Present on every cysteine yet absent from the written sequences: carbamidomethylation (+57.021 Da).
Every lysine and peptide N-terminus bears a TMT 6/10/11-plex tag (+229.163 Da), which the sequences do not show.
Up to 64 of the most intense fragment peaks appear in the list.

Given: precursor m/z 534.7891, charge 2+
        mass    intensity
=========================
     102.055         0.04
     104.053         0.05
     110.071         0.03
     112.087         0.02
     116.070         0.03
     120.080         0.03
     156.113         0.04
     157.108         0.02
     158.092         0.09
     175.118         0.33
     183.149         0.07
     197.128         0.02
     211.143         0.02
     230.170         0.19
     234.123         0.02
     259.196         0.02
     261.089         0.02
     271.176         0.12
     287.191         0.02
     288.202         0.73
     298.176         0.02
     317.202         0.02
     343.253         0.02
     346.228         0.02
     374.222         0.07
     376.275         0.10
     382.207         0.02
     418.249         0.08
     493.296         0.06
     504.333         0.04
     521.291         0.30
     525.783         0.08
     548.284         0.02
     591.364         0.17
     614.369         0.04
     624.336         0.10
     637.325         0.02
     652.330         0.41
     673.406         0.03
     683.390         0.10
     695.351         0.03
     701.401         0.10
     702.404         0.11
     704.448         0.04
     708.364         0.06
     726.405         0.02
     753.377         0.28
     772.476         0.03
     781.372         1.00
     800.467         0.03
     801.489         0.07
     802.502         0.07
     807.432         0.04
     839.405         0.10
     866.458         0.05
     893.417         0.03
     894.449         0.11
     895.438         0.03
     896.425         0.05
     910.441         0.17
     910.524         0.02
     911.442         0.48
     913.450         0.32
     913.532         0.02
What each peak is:
ion	m/z
imm. E	102.055
imm. M	104.053
imm. R-NH3	112.087
imm. F	120.080
y1-H2O	157.108
y1-NH3	158.092
y1	175.118
whole tag	230.170
a1	259.196
internal ME	261.089
y2-NH3	271.176
b1	287.191
y2	288.202
a2	346.228
b2	374.222
a3	493.296
b3	521.291
parent-H2O++	525.783
y4	548.284
a4	624.336
b4	652.330
y5	695.351
a5	753.377
b5	781.372
a6	866.458
b6	894.449
Proposed sequence: GSFMELR
Reliability: 99%
Monoisotopic mass: 1067.5637 Da
Mass error: -0.0 ppm
Explained intensity: 61%
Backbone bonds with an ion: 6 of 6
Species: Felis catus
Likely also present: STPVSVPISQK, charge 3, m/z 534.33; its peaks: y1 376.275, b2 418.249, y2 504.333, y3 591.364, b4 614.369, b5 701.401, y4 704.448, b6 800.467

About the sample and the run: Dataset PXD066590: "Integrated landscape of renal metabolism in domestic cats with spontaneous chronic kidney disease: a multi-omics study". Sample origin: Felis catus. The protease here was trypsin. Mass spectrometer used: Orbitrap Fusion Lumos.